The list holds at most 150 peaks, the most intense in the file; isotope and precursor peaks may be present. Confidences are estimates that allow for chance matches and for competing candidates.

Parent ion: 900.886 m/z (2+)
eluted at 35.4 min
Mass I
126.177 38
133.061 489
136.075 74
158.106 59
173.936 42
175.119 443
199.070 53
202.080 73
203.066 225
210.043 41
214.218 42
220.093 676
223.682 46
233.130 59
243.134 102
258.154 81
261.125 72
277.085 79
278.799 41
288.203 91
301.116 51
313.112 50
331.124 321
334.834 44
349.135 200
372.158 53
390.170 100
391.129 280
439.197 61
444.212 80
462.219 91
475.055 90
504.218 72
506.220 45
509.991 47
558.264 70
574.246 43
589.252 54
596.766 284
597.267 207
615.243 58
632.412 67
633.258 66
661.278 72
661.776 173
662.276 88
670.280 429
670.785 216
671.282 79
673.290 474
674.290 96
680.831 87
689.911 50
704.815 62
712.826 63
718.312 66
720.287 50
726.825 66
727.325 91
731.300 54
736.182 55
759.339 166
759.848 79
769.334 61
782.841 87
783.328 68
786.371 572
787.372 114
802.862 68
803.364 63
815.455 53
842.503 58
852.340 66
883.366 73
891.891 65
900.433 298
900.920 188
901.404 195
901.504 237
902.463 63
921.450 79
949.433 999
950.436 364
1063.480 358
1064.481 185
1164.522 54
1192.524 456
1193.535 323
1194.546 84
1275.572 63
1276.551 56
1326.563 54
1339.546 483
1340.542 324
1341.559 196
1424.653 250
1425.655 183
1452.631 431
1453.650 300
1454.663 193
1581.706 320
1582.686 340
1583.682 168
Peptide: TREGNDLYNEM(+15.99)IESN
Probability: 99%
Mods: oxidation on M11 | Formula: C72H113N21O31S | Monoisotopic mass: 1799.7632 Da | Explained intensity: 67% | Bonds covered: 11 of 14 | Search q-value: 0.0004 | Protein: ATP synthase subunit beta (atpD, P26527) | Protein positions: 196-210 | Taxon: Synechocystis sp. | Precursor neutral mass: 1799.757 Da | Peptide ends: one end was not made by the enzyme | Residues the ladder does not order: T1-R2, E3-N5
Ion assignments: 133.061 (y1), 136.075 (imm Y), 202.080 (y2-H2O), 203.066 (y2-NH3), 220.093 (y2), 233.130 (int. M(+15.99)I-CO), 243.134 (int. IE), 258.154 (b2), 261.125 (int. M(+15.99)I), 277.085 (int. EM(+15.99)), 301.116 (int. EGN), 331.124 (y3-H2O), 349.135 (y3), 372.158 (int. EM(+15.99)I-H2O), 390.170 (int. EM(+15.99)I), 391.129 (int. NEM(+15.99)), 444.212 (y4-H2O), 462.219 (y4), 506.220 (int. NDLY), 558.264 (b5), 596.766 (b10 2+), 597.267 (b10 2+ 13C), 661.278 (b11-H2O 2+), 661.776 (b11-NH3 2+), 662.276 (b11-NH3 2+ 13C), 670.280 (b11 2+), 670.785 (b11 2+ 13C), 671.282 (b11 2+ 13C2), 673.290 (b6), 674.290 (b6 13C), 718.312 (b12-NH3 2+), 720.287 (y6-H2O), 726.825 (b12 2+), 727.325 (b12 2+ 13C), 782.841 (b13-NH3 2+), 786.371 (b7), 787.372 (b7 13C), 852.340 (y7), 891.891 (parent-H2O 2+), 949.433 (b8), 950.436 (b8 13C), 1063.480 (b9), 1064.481 (b9 13C), 1164.522 (a10), 1192.524 (b10), 1193.535 (b10 13C), 1194.546 (b10 13C2), 1339.546 (b11), 1340.542 (b11 13C), 1424.653 (a12), 1425.655 (a12 13C), 1452.631 (b12)

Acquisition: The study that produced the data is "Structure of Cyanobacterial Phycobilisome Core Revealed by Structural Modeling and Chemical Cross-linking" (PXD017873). In terms of species, the sample is from Synechocystis sp. PCC 6803 substr. GT-S. Recorded for this sample: treatment: BS3 chemical cross-linking. The digesting enzyme was trypsin. Acquired on Q Exactive HF.